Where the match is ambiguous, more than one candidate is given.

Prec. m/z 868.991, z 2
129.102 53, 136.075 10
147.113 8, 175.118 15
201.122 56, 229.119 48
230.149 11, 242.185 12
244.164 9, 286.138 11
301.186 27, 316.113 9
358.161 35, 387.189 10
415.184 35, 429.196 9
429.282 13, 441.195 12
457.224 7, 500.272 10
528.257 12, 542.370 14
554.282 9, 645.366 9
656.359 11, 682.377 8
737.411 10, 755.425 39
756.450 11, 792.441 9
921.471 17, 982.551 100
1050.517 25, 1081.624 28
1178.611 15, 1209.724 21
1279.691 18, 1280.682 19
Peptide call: VEGEIKVPEVDIKGPK 0.99
Modified residues: none
Matched intensity: 78%
Measured neutral mass: 1735.967 Da
Identified fragments: y1-H2O at 129.102; y1 at 147.113; a2 at 201.122; b2 at 229.119; IK internal at 242.185; y2 at 244.164; b3 at 286.138; y3 at 301.186; EGE internal at 316.113; a4 at 387.189; b4 at 415.184; EGEI internal at 429.196; y4 at 429.282; PEVD internal at 441.195; a5 at 500.272; b5 at 528.257; y5 at 542.370; PEVDI internal at 554.282; b6 at 656.359; PEVDIK internal at 682.377; b7-H2O at 737.411; b7 at 755.425; y7 at 756.450; y9 at 982.551; y10 at 1081.624; b11-NH3 at 1178.611; y11 at 1209.724

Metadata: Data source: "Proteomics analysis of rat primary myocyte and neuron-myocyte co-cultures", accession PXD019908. Derived from Rattus norvegicus. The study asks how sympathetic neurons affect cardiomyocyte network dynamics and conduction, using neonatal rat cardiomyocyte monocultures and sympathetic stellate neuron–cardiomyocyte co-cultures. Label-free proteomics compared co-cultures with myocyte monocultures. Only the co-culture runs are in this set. For digestion, trypsin was used. Measurements were performed with Q Exactive as the instrument.